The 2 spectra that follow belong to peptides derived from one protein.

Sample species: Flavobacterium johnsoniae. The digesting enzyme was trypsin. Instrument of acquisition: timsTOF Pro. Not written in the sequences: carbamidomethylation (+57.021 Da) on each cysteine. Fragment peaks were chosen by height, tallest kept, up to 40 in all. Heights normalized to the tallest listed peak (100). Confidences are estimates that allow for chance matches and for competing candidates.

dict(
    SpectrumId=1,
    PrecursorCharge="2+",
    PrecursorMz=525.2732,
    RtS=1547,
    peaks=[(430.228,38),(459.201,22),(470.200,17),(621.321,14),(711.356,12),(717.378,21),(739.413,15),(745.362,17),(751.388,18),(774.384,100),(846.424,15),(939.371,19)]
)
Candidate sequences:
1. FKMNVPEGK, probability 0.98
Fragment ions:
y7	774.384
y4	430.228
b6	717.378
b7	846.424

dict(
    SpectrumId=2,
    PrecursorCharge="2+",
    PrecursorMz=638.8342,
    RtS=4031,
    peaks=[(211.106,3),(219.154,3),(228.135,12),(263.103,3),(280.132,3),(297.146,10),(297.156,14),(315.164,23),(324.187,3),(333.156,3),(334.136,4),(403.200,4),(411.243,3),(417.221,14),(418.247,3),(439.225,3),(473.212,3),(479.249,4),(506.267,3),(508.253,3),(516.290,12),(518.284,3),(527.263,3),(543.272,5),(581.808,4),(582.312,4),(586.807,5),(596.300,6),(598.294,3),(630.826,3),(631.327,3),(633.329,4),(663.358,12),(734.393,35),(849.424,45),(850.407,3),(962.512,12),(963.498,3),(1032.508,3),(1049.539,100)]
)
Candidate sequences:
1. NISLDAFVGANR, probability 0.99
Fragment ions:
y10	1049.539
y8	849.424
y7	734.393
b3	315.164
b3-H2O	297.156
y4	417.221
y6	663.358
y5	516.290
y9	962.512
b2	228.135
b6-H2O	596.300
b5	543.272
y11²⁺ isotope	582.312
y11²⁺	581.808
b2-NH3	211.106
y10-NH3	1032.508

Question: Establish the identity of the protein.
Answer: TonB-linked outer membrane protein, SusC/RagA family (SAMN05444388_12128, A0A1M5VZ16).

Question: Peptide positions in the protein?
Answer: FKMNVPEGK (59-67), NISLDAFVGANR (542-553).

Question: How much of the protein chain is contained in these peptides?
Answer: The coverage comes to 21 of 1030 residues, or 2%.